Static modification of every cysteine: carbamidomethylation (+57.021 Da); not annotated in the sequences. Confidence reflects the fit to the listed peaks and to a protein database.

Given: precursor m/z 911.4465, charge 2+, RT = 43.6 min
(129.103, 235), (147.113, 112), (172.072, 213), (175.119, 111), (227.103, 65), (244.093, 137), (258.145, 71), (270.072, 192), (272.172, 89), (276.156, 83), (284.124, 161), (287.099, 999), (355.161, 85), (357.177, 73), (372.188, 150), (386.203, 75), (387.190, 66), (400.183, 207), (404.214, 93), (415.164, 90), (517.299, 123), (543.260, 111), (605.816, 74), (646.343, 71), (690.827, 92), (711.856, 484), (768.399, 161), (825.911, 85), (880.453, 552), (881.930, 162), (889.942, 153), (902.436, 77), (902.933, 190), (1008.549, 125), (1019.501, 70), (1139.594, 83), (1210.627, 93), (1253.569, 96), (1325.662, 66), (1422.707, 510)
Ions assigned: y1 +K = 147.113 | y2 +E = 276.156 | y3 +Q = 404.214 | y4 +I = 517.299 | y5 +E = 646.343 | y7 +PH = 880.453 | y8 +K = 1008.549 | y9 +M = 1139.594 | y10 +A = 1210.627 | y10^2 = 605.816 | y11 +D = 1325.662 | y12 +P = 1422.707 | y12^2 = 711.856 | y13^2 +L = 768.399 | y14^2 +D = 825.911 | b1 +[Carbamyl]-Q = 172.072 | b2 +D = 287.099 | b3 +L = 400.183 | y1-H2O = 129.103 | y2-H2O = 258.145 | y3-H2O = 386.203 | y3-NH3 = 387.190 | b2-NH3 = 270.072 | a3 = 372.188 | parent-H2O^2 = 902.436 | parent-NH3^2 = 902.933 | internal-PDA = 284.124 | internal-PDAM = 415.164 | internal-PDAMK = 543.260
Likeliest peptide: [Carbamyl]-QDLPDAMKPHEIQEK (very strong, 99%)
PTMs: carbamylation on the N-terminus; Molecular formula: C77H124N22O27S; Matched intensity: 83%; Source protein: ADP-ribosylation factor 6 (ARF6, P62330); Position in protein: 124-138; Species: Homo sapiens; Measured neutral mass: 1820.878 Da; Residues the ladder does not order: P9-H10

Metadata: Sample from Homo sapiens. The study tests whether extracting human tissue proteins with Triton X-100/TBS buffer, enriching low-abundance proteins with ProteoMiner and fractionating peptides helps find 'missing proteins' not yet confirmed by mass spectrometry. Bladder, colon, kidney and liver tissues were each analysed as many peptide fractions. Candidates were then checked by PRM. Recorded for this sample: material: bladder tissue; method: LC-MS/MS, Q Exactive HF. Digestion: trypsin. Fragmentation was carried out by HCD.